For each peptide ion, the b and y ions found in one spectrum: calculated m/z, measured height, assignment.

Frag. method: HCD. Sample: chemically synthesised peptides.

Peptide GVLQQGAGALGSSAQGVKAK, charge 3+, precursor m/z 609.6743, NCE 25
• 157.0972 → 12 [b2];
• 218.1499 → 2 [y2];
• 270.1812 → 17 [b3];
• 346.2449 → 3 [y3];
• 398.2398 → 7 [b4];
• 466.7616 → 5 [y10^2];
• 502.3347 → 3 [y5];
• 523.3036 → 4 [y11^2];
• 526.2984 → 7 [b5];
• 558.8222 → 2 [y12^2];
• 587.3329 → 15 [y13^2];
• 622.8515 → 9 [y14^2];
• 630.3933 → 2 [y6];
• 651.3622 → 77 [y15^2];
• 654.3569 → 1 [b7];
• 701.4304 → 2 [y7];
• 715.3915 → 100 [y16^2];
• 779.4208 → 65 [y17^2];
• 782.4155 → 1 [b9];
• 788.4625 → 2 [y8];
• 835.9628 → 51 [y18^2];
• 875.4945 → 2 [y9];
• 932.5160 → 8 [y10];
• 1045.6000 → 3 [y11];
• 1173.6586 → 1 [y13]

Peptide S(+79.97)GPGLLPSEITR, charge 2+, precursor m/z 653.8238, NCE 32
• 175.1190 → 3 [y1];
• 276.1666 → 2 [y2];
• 322.0799 → 2 [b3];
• 379.1013 → 7 [b4];
• 389.2507 → 3 [y3];
• 492.1854 → 2 [b5];
• 541.8138 → 6 [y10^2];
• 605.3253 → 26 [y5];
• 702.3781 → 100 [y6];
• 815.4622 → 54 [y7];
• 928.5462 → 12 [y8];
• 985.5677 → 32 [y9];
• 1082.6205 → 1 [y10]

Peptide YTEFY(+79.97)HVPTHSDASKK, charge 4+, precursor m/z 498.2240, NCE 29
• 147.1128 → 39 [y1];
• 265.1183 → 25 [b2];
• 362.2398 → 3 [y3];
• 386.7010 → 16 [y7^2];
• 433.2769 → 9 [y4];
• 461.1626 → 3 [b6^2];
• 483.8889 → 3 [y12^3];
• 485.7513 → 57 [y9^2];
• 532.9117 → 41 [y13^3];
• 535.2855 → 16 [y10^2];
• 548.3038 → 5 [y5];
• 575.9259 → 54 [y14^3];
• 603.8149 → 8 [y11^2];
• 609.6085 → 100 [y15^3];
• 635.3359 → 31 [y6];
• 725.3298 → 13 [y12^2];
• 772.3948 → 5 [y7];
• 798.8640 → 25 [y13^2];
• 970.4952 → 16 [y9]

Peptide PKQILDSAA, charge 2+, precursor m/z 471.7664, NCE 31
• 161.0921 → 100 [y2];
• 226.1550 → 54 [b2];
• 248.1241 → 25 [y3];
• 348.2080 → 19 [b6^2];
• 354.2136 → 63 [b3];
• 391.7240 → 15 [b7^2];
• 467.2976 → 50 [b4];
• 580.3817 → 37 [b5];
• 695.4086 → 29 [b6];
• 782.4407 → 64 [b7];
• 845.4727 → 14 [y8];
• 853.4778 → 27 [b8]

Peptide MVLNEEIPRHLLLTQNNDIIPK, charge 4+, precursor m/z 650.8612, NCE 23
• 147.1128 → 6 [y1];
• 231.1162 → 28 [b2];
• 244.1656 → 41 [y2];
• 344.2002 → 3 [b3];
• 357.2496 → 7 [y3];
• 407.2269 → 4 [y7^2];
• 470.3337 → 3 [y4];
• 471.2562 → 6 [y8^2];
• 482.6026 → 6 [b12^3];
• 520.2973 → 6 [b13^3];
• 521.7800 → 11 [y9^2];
• 553.9799 → 7 [b14^3];
• 578.3220 → 5 [y10^2];
• 596.6661 → 6 [b15^3];
• 610.3162 → 6 [b10^2];
• 634.6804 → 4 [b16^3];
• 634.8641 → 3 [y11^2];
• 666.8583 → 7 [b11^2];
• 672.0530 → 2 [y17^3];
• 672.6947 → 2 [b17^3];
• 699.4036 → 10 [y6];
• 711.0370 → 16 [b18^3];
• 723.4003 → 17 [b12^2];
• 748.7317 → 4 [b19^3];
• 753.0815 → 11 [y19^3];
• 779.9423 → 17 [b13^2];
• 790.7762 → 100 [y20^3];
• 813.4465 → 22 [y7];
• 818.7773 → 4 [b21^3];
• 823.7990 → 35 [y21^3];
• 829.4124 → 2 [b7];
• 830.4662 → 4 [b14^2];
• 886.5125 → 6 [y15^2];
• 894.4955 → 6 [b15^2];
• 941.5051 → 8 [y8];
• 951.5169 → 8 [b16^2];
• 1007.5758 → 5 [y17^2];
• 1042.5527 → 7 [y9];
• 1066.0519 → 13 [b18^2];
• 1072.0972 → 2 [y18^2];
• 1122.5939 → 13 [b19^2];
• 1155.6368 → 3 [y10]

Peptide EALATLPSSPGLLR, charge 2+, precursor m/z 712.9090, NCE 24
• 201.0870 → 5 [b2];
• 314.1711 → 8 [b3];
• 385.2082 → 5 [b4];
• 413.7427 → 3 [y8^2];
• 470.2847 → 2 [y9^2];
• 486.2558 → 9 [b5];
• 555.3613 → 3 [y5];
• 599.3399 → 10 [b6];
• 642.3933 → 1 [y6];
• 729.4254 → 2 [y7];
• 826.4781 → 100 [y8];
• 939.5622 → 12 [y9];
• 1040.6099 → 14 [y10];
• 1111.6470 → 6 [y11]

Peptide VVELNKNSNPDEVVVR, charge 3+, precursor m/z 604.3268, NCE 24
• 175.1190 → 2 [y1];
• 199.1441 → 31 [b2];
• 274.1874 → 2 [y2];
• 328.1867 → 8 [b3];
• 373.2558 → 5 [y3];
• 407.2269 → 38 [y7^2];
• 441.2708 → 2 [b4];
• 442.7455 → 2 [b8^2];
• 464.2484 → 1 [y8^2];
• 472.3242 → 6 [y4];
• 499.7669 → 3 [b9^2];
• 555.3137 → 1 [b5];
• 601.3668 → 9 [y5];
• 605.8068 → 1 [b11^2];
• 628.8333 → 3 [y11^2];
• 670.3281 → 2 [b12^2];
• 685.8548 → 14 [y12^2];
• 716.3937 → 5 [y6];
• 742.3968 → 21 [y13^2];
• 797.4516 → 1 [b7];
• 806.9181 → 100 [y14^2];
• 813.4465 → 34 [y7];
• 856.4523 → 12 [y15^2];
• 884.4836 → 3 [b8];
• 927.4894 → 1 [y8];
• 998.5266 → 11 [b9];
• 1014.5214 → 2 [y9];
• 1128.5643 → 3 [y10]

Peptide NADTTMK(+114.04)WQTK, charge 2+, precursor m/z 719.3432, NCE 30
• 147.1128 → 26 [y1];
• 186.0873 → 95 [b2];
• 248.1605 → 54 [y2];
• 301.1143 → 24 [b3];
• 376.2191 → 30 [y3];
• 402.1619 → 14 [b4];
• 518.7659 → 12 [y7^2];
• 562.2984 → 100 [y4];
• 569.2897 → 13 [y8^2];
• 662.3217 → 29 [y10^2];
• 804.4363 → 75 [y5];
• 876.3880 → 10 [b7];
• 935.4767 → 84 [y6];
• 1036.5244 → 95 [y7];
• 1137.5721 → 70 [y8];
• 1252.5990 → 78 [y9]

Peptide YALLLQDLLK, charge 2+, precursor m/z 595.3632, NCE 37
• 147.1128 → 11 [y1];
• 235.1077 → 100 [b2];
• 260.1969 → 11 [y2];
• 348.1918 → 26 [b3];
• 373.2809 → 15 [y3];
• 461.2758 → 3 [b4];
• 488.3079 → 18 [y4];
• 616.3665 → 19 [y5];
• 729.4505 → 51 [y6];
• 842.5346 → 30 [y7];
• 955.6187 → 19 [y8];
• 1026.6558 → 8 [y9]

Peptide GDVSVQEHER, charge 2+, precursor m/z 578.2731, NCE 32
• 173.0557 → 7 [b2];
• 175.1190 → 19 [y1];
• 272.1241 → 19 [b3];
• 304.1616 → 13 [y2];
• 349.6645 → 7 [y5^2];
• 359.1561 → 25 [b4];
• 399.1987 → 13 [y6^2];
• 441.2205 → 24 [y3];
• 442.7147 → 42 [y7^2];
• 492.2489 → 31 [y8^2];
• 570.2631 → 50 [y4];
• 698.3217 → 100 [y5];
• 797.3900 → 45 [y6];
• 884.4221 → 92 [y7];
• 983.4905 → 7 [y8]